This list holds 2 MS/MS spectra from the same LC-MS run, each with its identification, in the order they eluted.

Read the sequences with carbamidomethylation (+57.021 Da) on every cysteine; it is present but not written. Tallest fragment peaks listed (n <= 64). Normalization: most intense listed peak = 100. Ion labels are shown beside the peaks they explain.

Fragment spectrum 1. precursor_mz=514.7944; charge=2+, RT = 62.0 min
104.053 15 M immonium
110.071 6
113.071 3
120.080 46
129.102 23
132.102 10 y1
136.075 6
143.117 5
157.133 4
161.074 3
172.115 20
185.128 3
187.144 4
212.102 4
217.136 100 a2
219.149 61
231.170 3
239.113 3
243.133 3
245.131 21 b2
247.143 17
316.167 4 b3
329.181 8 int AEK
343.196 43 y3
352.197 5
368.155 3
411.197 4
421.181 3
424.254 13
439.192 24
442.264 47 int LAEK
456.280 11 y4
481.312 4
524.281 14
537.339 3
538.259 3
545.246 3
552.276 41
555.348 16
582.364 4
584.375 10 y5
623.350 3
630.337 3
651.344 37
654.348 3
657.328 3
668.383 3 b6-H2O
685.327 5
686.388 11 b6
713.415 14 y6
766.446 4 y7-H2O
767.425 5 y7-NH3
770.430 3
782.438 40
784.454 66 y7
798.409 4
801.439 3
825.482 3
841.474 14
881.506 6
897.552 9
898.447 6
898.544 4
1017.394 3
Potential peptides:
* MLAEKLPNL | confident
Error: +0.6 ppm; Source protein: Acidic leucine-rich nuclear phosphoprotein 32 family member B (ANP32B, Q92688); Precursor neutral mass: 1027.574 Da

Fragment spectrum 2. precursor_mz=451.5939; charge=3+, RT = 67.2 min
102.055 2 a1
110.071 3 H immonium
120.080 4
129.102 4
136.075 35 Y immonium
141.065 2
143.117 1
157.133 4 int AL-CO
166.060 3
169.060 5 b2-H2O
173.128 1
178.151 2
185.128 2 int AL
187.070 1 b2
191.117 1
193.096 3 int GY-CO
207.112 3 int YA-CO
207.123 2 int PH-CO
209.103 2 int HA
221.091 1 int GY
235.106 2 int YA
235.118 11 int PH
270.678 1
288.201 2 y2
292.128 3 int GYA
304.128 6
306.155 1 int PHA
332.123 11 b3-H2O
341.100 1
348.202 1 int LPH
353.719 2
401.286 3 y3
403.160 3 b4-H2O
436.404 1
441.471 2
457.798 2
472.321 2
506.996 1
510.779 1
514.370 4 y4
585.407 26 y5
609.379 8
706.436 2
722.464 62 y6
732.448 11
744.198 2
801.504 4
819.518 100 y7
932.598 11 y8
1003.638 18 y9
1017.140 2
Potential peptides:
* EGYALPHAILRL | confident
Error: -1.0 ppm; Precursor neutral mass: 1351.760 Da

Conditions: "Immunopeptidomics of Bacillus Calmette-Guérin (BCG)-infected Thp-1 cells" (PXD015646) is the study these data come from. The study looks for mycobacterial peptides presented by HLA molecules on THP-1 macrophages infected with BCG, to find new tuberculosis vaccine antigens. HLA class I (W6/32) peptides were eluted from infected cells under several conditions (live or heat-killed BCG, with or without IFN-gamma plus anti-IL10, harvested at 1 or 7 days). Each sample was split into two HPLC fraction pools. Conditions of this sample: organism: Homo sapiens infected with Mycobacterium bovis BCG; strain: THP-1; material: macrophage-like cells (PMA-differentiated); treatment: infection with BCG-GFP; extract: HLA class I-bound peptides (W6/32 immunoprecipitation); fraction: pooled even HPLC fractions. Protease treatment was omitted before the peptides were measured. Note that the instrument was Orbitrap Fusion Lumos.